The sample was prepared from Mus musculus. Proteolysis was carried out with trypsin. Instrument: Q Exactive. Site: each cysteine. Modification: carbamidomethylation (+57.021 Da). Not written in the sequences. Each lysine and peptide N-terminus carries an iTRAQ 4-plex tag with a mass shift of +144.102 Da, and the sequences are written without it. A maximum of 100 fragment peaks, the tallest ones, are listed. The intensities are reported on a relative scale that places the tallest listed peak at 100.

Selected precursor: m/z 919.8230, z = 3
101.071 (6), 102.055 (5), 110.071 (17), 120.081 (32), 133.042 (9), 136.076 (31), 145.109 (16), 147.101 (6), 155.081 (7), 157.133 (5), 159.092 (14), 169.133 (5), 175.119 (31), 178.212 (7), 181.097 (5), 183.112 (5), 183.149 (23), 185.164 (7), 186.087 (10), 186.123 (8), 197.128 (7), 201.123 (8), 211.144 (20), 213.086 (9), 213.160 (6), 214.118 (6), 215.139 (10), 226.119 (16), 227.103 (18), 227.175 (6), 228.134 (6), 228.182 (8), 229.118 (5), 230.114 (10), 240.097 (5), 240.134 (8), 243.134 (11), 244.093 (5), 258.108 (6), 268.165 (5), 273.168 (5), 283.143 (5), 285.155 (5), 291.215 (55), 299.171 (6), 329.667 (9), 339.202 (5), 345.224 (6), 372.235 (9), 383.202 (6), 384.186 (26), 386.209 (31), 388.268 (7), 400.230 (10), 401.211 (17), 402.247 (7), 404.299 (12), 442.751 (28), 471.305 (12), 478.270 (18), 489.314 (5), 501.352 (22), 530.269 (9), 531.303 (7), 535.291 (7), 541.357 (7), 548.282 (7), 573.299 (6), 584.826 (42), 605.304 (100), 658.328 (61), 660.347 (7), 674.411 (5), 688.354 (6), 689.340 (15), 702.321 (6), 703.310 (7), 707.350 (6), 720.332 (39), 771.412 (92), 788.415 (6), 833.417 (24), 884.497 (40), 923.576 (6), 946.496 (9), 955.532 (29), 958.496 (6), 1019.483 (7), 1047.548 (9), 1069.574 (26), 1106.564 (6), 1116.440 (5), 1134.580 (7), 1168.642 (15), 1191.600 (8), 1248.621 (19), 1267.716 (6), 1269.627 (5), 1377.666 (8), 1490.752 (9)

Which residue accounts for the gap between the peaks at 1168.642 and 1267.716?
Spacing 99.074 -> valine (V), residue mass 99.068.

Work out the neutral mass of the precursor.
2756.447 Da; that is (m/z − 1.00728) times 3.

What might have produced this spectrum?
QQEQLLANVVLEGGSTLIN(+0.98)GFPER (99%)

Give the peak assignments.
605.30  y5
771.41  b5
658.33  b4
884.50  b6
720.33  y6
120.08  immonium F
175.12  y1
955.53  b7
1069.57  b8
384.19  y3-NH3
833.42  y7
1248.62  y12
227.10  int. PE
401.21  y3
145.11  tag ion
1168.64  b9
689.34  y13++
243.13  int. LE
186.09  int. AN
215.14  int. TL
230.11  int. QE-CO
530.27  b3
1490.75  y14
946.50  y8
1047.55  y9
1377.67  y13
186.12  int. NV-CO
1191.60  y11
201.12  int. IN(+0.98)-CO
1134.58  y10
197.13  int. TL-H2O
185.16  int. VL-CO
548.28  y4
703.31  y6-NH3
299.17  int. LAN
258.11  int. QE
227.18  int. LL
101.07  immonium Q
1267.72  b10
383.20  y3-H2O
702.32  y6-H2O
213.16  int. VL
214.12  int. NV
229.12  int. IN(+0.98)
273.17  b1
285.16  int. ANV
102.06  immonium E
240.10  int. QE-H2O
244.09  int. EGG

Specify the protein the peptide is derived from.
Actin-like 11 (Actl11, Q9D5V1), residues 1127 to 1150.

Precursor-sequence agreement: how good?
The error is +0.2 ppm relative to the theoretical m/z of 919.8228.